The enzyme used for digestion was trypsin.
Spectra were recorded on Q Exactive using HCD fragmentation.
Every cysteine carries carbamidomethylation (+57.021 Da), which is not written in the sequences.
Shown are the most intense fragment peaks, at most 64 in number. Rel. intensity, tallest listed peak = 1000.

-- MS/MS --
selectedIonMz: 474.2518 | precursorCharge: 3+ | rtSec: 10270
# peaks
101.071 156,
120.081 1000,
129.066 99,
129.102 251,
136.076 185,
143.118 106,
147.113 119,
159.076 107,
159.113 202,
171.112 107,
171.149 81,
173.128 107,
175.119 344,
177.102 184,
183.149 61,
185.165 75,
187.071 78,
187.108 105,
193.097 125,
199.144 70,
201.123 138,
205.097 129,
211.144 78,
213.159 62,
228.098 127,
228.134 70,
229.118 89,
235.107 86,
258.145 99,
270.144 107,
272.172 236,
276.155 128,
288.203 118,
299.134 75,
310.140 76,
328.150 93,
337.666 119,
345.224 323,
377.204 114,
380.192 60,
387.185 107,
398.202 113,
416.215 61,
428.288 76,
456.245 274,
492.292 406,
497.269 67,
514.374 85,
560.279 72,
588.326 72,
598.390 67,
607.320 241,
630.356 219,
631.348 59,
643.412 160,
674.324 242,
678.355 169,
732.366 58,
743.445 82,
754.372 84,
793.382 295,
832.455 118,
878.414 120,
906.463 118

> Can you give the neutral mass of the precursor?
Taking the proton mass 1.00728 off the m/z and then multiplying by 3 gives 1419.734 Da.

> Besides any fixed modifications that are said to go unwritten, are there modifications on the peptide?
No, there is none to report.

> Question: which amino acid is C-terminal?
Arginine, symbol R.

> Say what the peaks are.
175.119 (y1 +R); 288.203 (y2 +L); 345.224 (y3 +G); 492.292 (y4 +F); 607.320 (y5 +D); 678.355 (y6 +A); 793.382 (y7 +D); 906.463 (y8 +L); 129.066 (b2 +GA); 416.215 (b5 +STV); 299.134 (b4-18); 398.202 (b5-18); 497.269 (b6-18); 101.071 (a2); 120.081 (imm(F))

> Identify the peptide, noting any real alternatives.
GASTVVLDADFGLR
Probability: 0.99
Also possible: none

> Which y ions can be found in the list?
y1, y2, y3, y4, y5, y6, y7 and y8.

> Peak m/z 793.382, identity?
m/z 793.382, ion y7, the last 7 residues (DADFGLR), charge 1+.